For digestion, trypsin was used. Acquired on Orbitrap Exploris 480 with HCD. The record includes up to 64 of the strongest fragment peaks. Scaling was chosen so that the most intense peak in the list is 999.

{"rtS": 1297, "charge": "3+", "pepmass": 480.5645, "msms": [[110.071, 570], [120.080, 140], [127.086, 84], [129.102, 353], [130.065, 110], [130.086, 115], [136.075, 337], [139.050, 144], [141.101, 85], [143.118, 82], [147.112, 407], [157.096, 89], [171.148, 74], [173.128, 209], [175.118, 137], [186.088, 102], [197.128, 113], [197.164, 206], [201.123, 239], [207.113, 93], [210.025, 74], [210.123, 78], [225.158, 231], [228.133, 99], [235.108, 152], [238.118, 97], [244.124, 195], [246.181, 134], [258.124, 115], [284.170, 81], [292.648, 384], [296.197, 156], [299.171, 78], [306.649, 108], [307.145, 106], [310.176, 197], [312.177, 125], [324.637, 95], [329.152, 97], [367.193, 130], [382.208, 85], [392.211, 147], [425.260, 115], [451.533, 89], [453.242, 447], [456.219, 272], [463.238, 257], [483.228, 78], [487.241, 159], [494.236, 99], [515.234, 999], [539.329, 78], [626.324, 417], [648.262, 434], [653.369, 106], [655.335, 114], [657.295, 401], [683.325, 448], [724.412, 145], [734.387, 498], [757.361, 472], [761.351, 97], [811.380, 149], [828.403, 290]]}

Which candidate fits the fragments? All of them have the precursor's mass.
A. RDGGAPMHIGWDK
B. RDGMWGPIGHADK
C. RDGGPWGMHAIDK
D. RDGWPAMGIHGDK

Answer: D
Looking at matched b and y ions, we get 2 for A, 2 for B, 3 for C and 11 for D.

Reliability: 0.99
Fragment matches: 147.112 = y1 | 456.219 = y4 | 626.324 = y6 | 757.361 = y7 | 828.403 = y8 | 463.238 = y9(2+) | 329.152 = b3 | 515.234 = b4 | 258.124 = b4(2+) | 306.649 = b5(2+) | 683.325 = b6 | 129.102 = y1-H2O | 130.086 = y1-NH3 | 811.380 = y8-NH3 | 487.241 = a4 | 110.071 = imm H